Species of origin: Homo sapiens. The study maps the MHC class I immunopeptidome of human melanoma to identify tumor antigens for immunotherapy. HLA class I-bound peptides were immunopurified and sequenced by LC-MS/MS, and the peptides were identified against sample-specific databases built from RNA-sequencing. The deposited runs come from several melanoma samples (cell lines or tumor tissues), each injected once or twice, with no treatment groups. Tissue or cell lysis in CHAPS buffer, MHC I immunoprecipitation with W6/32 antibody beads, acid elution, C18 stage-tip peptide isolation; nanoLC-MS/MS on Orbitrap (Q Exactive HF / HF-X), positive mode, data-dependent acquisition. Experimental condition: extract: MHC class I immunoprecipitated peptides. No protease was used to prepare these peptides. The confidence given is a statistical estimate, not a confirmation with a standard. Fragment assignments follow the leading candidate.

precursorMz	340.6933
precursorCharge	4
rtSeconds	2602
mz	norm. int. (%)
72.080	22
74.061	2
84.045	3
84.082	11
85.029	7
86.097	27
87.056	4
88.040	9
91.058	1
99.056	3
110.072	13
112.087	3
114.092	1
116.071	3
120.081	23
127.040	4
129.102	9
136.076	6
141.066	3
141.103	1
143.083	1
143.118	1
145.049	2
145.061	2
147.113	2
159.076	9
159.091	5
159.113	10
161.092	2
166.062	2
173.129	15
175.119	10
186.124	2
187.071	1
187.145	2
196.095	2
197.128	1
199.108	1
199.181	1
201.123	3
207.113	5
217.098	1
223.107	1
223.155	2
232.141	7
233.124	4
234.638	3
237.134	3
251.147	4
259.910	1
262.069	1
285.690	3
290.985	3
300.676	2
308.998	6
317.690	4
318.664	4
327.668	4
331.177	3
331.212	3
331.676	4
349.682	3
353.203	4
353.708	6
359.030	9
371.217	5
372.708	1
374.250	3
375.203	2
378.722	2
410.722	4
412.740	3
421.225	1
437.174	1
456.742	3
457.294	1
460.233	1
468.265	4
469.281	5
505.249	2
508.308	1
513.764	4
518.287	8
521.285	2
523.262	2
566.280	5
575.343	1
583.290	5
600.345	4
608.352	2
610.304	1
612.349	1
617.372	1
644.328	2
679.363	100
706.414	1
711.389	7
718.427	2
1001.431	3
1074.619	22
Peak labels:
175.119  y1
232.141  y2
331.212  y3
468.265  y4
234.638  y4²⁺
583.290  y5
711.389  y6
412.740  y7²⁺
469.281  y8²⁺
1074.619  y9
187.071  b2
88.040  a1
159.076  a2
72.080  imm. V
84.082  imm. K-NH3
86.097  imm. L/I
110.072  imm. H
112.087  imm. R-NH3
Candidate: DAVHLLKDHVGR - 99%
Modified residues: none
Formula: C59H98N20O17
Calculated mass: 1358.7419 Da
Precursor error: +1.6 ppm
Share of listed intensity explained: 31%
Cleavages seen: 10 of 11
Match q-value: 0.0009
Protein match: RNA-binding protein 12 (RBM12, Q9NTZ6)
Position in protein: 330-341
Protein's organism: Homo sapiens
Precursor neutral mass: 1358.744 Da